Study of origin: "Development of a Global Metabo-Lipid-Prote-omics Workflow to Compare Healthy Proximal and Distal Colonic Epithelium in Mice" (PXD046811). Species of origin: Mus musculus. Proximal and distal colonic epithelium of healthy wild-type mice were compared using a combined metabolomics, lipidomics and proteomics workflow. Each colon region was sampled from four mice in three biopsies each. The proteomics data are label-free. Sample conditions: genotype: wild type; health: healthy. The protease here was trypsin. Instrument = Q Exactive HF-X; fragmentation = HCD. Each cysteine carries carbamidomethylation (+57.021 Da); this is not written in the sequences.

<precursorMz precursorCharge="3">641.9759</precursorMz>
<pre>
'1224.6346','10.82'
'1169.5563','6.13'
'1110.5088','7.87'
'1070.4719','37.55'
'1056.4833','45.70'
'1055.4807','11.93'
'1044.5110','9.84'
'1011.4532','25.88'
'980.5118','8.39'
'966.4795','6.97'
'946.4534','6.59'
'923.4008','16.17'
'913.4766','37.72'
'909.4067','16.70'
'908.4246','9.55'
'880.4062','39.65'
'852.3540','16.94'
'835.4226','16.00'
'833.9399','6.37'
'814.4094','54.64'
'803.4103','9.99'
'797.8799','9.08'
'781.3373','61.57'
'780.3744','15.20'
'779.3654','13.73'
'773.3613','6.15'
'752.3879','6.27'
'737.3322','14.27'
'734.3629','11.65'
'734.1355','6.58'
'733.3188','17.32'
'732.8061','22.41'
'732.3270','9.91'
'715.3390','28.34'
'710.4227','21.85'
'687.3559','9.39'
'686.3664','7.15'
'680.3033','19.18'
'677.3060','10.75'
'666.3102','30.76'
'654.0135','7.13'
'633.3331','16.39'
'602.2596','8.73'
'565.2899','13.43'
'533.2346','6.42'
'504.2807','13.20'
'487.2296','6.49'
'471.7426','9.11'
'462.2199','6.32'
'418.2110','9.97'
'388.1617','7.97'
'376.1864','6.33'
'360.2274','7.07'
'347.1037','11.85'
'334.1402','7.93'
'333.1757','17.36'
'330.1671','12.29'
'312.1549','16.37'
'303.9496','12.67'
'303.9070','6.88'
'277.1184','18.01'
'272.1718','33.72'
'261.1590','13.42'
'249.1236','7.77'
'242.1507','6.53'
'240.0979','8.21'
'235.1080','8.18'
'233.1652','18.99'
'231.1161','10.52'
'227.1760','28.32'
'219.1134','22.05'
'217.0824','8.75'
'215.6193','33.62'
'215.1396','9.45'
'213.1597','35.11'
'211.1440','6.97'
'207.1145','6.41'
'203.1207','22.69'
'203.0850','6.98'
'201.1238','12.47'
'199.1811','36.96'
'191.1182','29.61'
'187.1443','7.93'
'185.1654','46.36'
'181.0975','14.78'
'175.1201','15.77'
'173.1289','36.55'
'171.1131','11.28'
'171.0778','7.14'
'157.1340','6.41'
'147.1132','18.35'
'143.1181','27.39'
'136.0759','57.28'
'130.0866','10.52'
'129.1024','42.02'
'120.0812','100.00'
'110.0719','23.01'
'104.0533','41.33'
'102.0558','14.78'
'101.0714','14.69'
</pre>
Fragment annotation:
| m/z | ion |
|---|---|
| 120.0812 | imm(F) |
| 781.3373 | y7 |
| 136.0759 | imm(Y) |
| 814.4094 | b7 |
| 129.1024 | y1-18 |
| 104.0533 | imm(M) |
| 880.4062 | y8 |
| 913.4766 | b8 |
| 666.3102 | y6 |
| 715.3390 | b6 |
| 1011.4532 | y9 |
| 110.0719 | imm(H) |
| 147.1132 | y1 |
| 333.1757 | y3 |
| 102.0558 | imm(E) |
| 130.0866 | y1-17 |
| 1044.5110 | b9 |
| 602.2596 | b5 |
| 388.1617 | b3 |
| 334.1402 | int GFE |
| 1110.5088 | y10 |
| 487.2296 | b4 |
| 462.2199 | y4 |
Leading candidate: YSHVDLVVMVDGFEGEK
Conf.: 0.99
Monoisotopic mass: 1922.9084 Da
Precursor mass error: -1.3 ppm
Bond coverage: 12 of 16
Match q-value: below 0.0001
Order not shown by the fragments: Y1-H3, G12-F13, G15-E16
Likely co-fragmented peptide: ILFEVFDENR [z=2] - y1 175.1201, b2 227.1760, y4 533.2346, y5 680.3033, y6 779.3654, y8 1055.4807